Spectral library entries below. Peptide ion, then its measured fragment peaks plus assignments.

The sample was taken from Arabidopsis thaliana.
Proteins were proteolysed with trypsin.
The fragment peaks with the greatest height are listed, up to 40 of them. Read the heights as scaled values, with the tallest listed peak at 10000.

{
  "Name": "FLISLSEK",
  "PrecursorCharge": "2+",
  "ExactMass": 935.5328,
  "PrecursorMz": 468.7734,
  "data": [[147.113, 604, "y1+"], [173.128, 549, "internal IS-CO"], [199.180, 509, "internal LI-CO"], [201.121, 692, "internal IS"], [217.082, 135, "internal SE"], [227.175, 150, "internal LI"], [233.165, 6938, "a2+"], [240.135, 129], [258.144, 735, "y2-H2O+"], [261.162, 2260, "b2+"], [270.145, 151, "internal SLS-H2O"], [276.155, 781, "y2+"], [288.157, 114, "internal SLS"], [296.194, 337, "internal LIS-H2O"], [312.155, 136], [314.207, 168, "internal LIS"], [332.213, 262], [345.177, 307, "y3-H2O+"], [363.187, 2559, "y3+"], [383.229, 106], [388.755, 336], [399.188, 515], [401.239, 135, "internal ISLS"], [417.196, 139, "internal SLSE"], [476.271, 1229, "y4+"], [512.271, 131], [545.295, 307, "y5-H2O+"], [563.303, 5273, "y5+"], [658.378, 660, "y6-H2O+"], [676.387, 10000, "y6+"], [691.413, 199], [789.471, 2130, "y7+"]]
}
How sure: firm, 99%

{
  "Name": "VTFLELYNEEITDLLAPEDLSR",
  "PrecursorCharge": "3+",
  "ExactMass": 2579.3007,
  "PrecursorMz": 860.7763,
  "data": [[175.117, 348, "y1+"], [201.123, 392, "b2+"], [217.083, 276, "internal TD"], [227.174, 261, "internal LL"], [243.132, 321, "internal LE"], [330.175, 840, "b3-H2O+"], [348.191, 311, "b3+"], [358.680, 1578, "y6++"], [373.133, 448, "internal NEE"], [375.234, 823, "y3+"], [461.277, 292, "b4+"], [473.238, 269, "y4-NH3+"], [490.258, 721, "y4+"], [536.195, 285, "internal YNEE"], [572.310, 343, "b5-H2O+"], [590.316, 989, "b5+"], [604.330, 265], [619.302, 582, "y5+"], [649.277, 458], [676.341, 409], [685.386, 364, "b6-H2O+"], [702.295, 278], [703.402, 1074, "b6+"], [716.354, 10000, "y6+"], [787.391, 7495, "y7+"], [866.473, 819], [900.474, 4363, "y8+"], [978.437, 504], [980.491, 379], [1013.567, 797, "y9+"], [1092.533, 356], [1109.546, 957, "b9+"], [1128.586, 1025, "y10+"], [1220.582, 403, "b10-H2O+"], [1221.565, 692, "b10-NH3+"], [1229.634, 1207, "y11+"], [1238.588, 2219, "b10+"], [1342.712, 299, "y12+"], [1351.668, 670, "b11+"], [1567.745, 914, "b13+"]]
}
How sure: firm, 99%

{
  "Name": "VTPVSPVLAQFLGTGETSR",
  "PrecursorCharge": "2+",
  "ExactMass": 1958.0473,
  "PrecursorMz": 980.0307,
  "data": [[151.973, 205], [169.133, 1870, "internal PV-CO"], [197.129, 1503, "internal PV"], [228.069, 708], [244.133, 261], [255.171, 296], [266.150, 717, "internal PVS-H2O"], [280.166, 682, "b3-H2O+"], [284.161, 2810, "internal PVS"], [294.628, 384], [298.176, 411, "b3+"], [310.212, 576, "internal PVL"], [397.245, 803, "b4+"], [410.569, 314], [480.287, 386], [581.329, 416, "b6+"], [593.364, 558, "internal PVSPVL"], [650.312, 536, "y6+"], [667.434, 439], [679.883, 386], [707.332, 2622, "y7+"], [738.396, 1731, "y14++"], [781.917, 571, "y15++"], [816.010, 477], [820.413, 1510, "y8+"], [871.466, 818, "y17-NH3++"], [879.968, 5586, "y17++"], [967.485, 1884, "y9+"], [1095.542, 2142, "y10+"], [1166.575, 4419, "y11+"], [1279.655, 2455, "y12+"], [1475.782, 10000, "y14+"], [1562.808, 5063, "y15+"]]
}
How sure: firm, 99%